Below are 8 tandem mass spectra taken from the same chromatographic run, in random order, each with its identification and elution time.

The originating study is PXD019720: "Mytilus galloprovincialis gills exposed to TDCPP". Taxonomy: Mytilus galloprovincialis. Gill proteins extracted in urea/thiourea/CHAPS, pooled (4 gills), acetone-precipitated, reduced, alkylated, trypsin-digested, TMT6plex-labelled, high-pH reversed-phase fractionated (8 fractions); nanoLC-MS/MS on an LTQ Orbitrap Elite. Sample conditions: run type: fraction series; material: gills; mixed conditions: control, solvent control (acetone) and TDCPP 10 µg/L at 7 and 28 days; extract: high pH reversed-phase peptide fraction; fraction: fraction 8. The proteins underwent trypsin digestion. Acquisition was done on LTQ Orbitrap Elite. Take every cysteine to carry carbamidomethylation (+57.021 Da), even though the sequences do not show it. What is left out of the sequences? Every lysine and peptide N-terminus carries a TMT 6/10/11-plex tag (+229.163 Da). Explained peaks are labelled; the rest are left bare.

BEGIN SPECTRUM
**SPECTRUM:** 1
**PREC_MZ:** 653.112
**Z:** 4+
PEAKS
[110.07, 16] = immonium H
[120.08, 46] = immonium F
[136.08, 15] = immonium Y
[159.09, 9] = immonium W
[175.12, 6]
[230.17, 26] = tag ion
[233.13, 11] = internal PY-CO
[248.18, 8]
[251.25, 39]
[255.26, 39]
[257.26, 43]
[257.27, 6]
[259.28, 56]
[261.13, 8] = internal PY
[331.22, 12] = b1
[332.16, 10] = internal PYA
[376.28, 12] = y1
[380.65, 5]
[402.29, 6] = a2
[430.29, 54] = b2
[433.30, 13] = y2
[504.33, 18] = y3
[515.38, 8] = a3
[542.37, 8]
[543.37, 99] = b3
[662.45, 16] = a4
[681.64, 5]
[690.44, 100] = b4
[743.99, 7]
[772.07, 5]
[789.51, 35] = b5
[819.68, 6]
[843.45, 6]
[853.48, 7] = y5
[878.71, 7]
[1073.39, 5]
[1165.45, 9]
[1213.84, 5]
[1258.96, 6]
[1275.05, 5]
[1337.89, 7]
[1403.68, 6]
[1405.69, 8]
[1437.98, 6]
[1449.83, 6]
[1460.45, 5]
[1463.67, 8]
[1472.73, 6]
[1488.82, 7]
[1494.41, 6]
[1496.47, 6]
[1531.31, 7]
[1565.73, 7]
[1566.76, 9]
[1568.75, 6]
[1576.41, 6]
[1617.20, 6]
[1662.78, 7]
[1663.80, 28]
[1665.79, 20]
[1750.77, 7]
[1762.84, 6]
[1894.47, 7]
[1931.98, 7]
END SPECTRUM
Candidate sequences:
#1 TVLFVPYALHDRDWYAGK | 0.99
RT (min): 159.5

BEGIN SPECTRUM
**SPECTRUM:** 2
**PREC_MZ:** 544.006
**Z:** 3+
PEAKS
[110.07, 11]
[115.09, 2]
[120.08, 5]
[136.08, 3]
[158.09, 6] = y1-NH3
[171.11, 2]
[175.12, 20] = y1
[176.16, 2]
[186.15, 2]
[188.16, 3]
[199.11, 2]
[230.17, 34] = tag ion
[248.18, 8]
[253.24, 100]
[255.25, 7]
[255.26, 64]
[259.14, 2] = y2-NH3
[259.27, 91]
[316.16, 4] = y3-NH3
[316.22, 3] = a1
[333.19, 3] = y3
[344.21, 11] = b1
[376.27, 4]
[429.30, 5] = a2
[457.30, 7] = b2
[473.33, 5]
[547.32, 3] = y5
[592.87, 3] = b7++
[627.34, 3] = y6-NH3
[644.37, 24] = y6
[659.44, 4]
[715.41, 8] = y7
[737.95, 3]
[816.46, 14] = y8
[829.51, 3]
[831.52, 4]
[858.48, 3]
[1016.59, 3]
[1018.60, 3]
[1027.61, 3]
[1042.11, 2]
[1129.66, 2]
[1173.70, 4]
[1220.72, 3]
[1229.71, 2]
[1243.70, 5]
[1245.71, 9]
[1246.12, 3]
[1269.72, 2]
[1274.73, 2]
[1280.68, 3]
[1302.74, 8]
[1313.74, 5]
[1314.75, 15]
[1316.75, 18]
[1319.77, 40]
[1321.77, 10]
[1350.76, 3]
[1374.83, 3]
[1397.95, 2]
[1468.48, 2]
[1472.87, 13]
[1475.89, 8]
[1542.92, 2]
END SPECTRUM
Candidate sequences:
#1 NIKTAPTIGTR | 0.99
RT (min): 74.1

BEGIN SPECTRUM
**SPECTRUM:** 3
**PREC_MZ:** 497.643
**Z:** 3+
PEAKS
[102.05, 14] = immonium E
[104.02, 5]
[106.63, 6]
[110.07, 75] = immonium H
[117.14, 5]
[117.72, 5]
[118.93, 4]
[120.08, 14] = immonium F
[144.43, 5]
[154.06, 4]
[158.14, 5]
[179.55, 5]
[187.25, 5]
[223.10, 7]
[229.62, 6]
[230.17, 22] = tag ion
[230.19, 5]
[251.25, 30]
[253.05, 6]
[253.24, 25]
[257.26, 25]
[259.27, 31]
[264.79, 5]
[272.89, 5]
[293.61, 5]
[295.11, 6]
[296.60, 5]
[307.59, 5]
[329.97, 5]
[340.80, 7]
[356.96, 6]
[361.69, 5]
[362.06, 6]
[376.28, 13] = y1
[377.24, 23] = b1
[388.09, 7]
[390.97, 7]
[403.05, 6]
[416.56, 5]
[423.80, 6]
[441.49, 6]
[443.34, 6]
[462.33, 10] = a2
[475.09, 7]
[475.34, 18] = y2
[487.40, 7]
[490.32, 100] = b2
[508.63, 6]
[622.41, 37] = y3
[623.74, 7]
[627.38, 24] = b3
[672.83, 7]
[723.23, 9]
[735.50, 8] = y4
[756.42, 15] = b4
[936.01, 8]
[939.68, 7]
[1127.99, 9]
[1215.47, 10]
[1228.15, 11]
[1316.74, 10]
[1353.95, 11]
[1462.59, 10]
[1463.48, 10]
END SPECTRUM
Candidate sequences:
#1 FLHEIFVK | 0.99
RT (min): 139.3

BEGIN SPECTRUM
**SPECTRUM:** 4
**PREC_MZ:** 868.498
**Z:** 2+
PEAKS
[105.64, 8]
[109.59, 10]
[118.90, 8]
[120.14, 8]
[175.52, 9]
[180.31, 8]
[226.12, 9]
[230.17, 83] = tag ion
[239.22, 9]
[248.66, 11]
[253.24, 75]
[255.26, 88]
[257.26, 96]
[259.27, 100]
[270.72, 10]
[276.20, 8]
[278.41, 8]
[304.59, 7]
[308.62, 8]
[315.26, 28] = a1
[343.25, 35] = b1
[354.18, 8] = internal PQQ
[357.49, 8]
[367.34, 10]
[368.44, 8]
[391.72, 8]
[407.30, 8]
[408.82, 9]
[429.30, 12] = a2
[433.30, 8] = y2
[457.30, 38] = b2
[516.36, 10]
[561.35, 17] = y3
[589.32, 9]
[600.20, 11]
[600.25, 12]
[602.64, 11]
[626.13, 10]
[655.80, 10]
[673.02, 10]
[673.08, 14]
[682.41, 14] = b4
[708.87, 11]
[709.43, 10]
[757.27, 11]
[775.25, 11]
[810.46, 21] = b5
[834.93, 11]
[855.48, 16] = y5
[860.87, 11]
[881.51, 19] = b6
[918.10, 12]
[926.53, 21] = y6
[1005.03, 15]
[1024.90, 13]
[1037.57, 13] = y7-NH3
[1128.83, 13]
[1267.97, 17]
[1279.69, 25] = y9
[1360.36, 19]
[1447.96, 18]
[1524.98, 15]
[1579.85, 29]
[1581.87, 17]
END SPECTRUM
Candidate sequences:
#1 LNPQQAFFQGK | 0.99
RT (min): 140.7

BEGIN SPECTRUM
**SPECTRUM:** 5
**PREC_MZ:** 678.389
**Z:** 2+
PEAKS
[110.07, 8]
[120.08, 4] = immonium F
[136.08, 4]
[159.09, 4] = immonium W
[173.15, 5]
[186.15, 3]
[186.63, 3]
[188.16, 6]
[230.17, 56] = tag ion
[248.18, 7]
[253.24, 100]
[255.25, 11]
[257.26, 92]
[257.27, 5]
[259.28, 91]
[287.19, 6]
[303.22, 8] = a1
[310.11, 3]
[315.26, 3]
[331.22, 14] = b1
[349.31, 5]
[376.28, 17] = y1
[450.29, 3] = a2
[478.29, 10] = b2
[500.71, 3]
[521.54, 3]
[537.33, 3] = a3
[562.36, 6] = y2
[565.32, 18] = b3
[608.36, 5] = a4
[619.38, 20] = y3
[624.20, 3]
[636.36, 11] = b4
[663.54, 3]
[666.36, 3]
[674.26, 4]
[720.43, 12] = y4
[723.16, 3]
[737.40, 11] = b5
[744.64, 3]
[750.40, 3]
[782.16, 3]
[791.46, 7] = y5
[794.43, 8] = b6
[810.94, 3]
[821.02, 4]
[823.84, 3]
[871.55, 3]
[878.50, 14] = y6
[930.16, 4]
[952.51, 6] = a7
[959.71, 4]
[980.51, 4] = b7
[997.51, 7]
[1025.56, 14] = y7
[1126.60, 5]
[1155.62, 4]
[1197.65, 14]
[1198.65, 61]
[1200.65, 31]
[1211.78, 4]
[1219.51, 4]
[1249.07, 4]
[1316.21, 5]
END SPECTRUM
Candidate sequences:
#1 TFSATGWK | 0.99
RT (min): 119.5

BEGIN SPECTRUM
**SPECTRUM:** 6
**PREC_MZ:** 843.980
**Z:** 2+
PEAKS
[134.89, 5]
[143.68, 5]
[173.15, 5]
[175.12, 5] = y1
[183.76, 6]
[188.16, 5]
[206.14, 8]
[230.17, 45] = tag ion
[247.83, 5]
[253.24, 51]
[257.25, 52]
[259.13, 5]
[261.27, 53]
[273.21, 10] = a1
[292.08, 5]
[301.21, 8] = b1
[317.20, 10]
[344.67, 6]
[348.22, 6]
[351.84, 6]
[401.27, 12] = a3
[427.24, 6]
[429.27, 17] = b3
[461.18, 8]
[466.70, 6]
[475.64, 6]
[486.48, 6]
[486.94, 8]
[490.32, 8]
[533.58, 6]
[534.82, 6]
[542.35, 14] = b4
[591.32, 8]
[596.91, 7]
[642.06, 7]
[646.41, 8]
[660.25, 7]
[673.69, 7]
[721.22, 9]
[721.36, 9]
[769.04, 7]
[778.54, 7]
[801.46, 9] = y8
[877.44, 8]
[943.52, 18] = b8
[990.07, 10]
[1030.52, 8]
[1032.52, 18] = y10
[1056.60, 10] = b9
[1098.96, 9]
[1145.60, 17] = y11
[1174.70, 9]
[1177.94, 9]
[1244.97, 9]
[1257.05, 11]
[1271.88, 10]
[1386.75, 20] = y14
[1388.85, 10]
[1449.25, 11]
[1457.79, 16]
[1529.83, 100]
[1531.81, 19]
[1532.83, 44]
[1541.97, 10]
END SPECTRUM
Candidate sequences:
#1 AGALLACGIVNSGVR | 0.99
RT (min): 137.6

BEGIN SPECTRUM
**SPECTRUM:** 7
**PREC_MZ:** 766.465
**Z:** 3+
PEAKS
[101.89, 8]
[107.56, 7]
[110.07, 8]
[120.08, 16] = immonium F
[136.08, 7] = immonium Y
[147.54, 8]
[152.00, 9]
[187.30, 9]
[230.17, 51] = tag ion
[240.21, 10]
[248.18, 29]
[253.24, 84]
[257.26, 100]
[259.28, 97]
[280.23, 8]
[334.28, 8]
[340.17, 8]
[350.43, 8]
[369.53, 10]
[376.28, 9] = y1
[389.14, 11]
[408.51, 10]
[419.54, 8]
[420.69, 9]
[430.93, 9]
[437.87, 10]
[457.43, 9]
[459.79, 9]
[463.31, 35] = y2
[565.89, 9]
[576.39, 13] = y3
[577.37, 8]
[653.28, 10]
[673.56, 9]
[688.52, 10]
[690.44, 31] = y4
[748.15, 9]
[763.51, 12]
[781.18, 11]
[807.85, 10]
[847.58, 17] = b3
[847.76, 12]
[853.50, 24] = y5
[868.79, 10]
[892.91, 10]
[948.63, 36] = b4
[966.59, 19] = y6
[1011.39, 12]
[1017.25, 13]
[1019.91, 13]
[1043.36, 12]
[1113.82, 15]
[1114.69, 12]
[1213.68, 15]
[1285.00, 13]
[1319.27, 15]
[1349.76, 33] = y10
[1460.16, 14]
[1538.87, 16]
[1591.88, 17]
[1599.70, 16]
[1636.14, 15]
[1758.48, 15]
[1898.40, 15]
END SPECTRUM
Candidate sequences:
#1 FKLTPGQTLYNISK | 0.99
RT (min): 143.4

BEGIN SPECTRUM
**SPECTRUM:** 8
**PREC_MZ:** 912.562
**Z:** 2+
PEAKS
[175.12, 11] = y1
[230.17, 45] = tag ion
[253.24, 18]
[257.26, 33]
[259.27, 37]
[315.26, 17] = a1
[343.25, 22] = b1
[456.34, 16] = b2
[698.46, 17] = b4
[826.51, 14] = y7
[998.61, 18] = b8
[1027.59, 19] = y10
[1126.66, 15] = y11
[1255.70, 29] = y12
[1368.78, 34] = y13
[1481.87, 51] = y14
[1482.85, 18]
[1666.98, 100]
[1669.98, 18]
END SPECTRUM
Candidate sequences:
#1 IILEVGGSPLQVLTR | 0.99
RT (min): 197.8